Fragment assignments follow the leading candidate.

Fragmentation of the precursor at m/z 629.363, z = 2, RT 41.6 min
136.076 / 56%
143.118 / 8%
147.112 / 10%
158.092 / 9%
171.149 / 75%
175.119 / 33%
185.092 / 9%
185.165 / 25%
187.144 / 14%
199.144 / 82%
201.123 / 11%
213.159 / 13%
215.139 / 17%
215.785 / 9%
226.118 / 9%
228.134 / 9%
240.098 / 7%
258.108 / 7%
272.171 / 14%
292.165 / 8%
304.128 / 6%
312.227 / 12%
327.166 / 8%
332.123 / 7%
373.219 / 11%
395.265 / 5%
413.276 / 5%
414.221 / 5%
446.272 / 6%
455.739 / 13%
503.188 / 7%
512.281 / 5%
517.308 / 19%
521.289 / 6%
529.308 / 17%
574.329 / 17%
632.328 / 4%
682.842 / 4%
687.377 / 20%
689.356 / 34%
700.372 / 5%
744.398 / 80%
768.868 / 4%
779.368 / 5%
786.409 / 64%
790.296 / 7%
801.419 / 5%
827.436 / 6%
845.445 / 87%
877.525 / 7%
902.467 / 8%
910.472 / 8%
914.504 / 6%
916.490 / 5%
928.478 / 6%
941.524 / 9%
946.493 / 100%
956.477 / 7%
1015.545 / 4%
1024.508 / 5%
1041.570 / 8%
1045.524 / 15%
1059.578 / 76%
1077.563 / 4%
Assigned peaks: y1 = 175.119, y2 = 272.171, y3 = 373.219, y5 = 529.308, y7 = 687.377, y8 = 744.398, y9 = 845.445, y10 = 946.493, y11 = 1059.578, b2 = 199.144, b3 = 312.227, b4 = 413.276, y1-NH3 = 158.092, y5-NH3 = 512.281, y9-H2O = 827.436, y9-H2O^2+ = 414.221, y10-H2O = 928.478, y11-H2O = 1041.570, y11-H2O^2+ = 521.289, b4-H2O = 395.265, a2 = 171.149, internal-VL-CO = 185.165, internal-LT-CO = 187.144, internal-VT = 201.123, internal-VL = 213.159, internal-LT = 215.139
What it could be:
#1 VVLTTGGTGVTPR | 0.99
Formula: C54H96N16O18
Intensity explained: 64%
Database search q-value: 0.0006
Neutral mass: 1256.711 Da
Order not fixed by the main ion series: G7-T8, G9-V10

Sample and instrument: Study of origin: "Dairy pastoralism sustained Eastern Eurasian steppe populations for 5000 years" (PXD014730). The protease here was trypsin. The mass spectrometer was Q Exactive.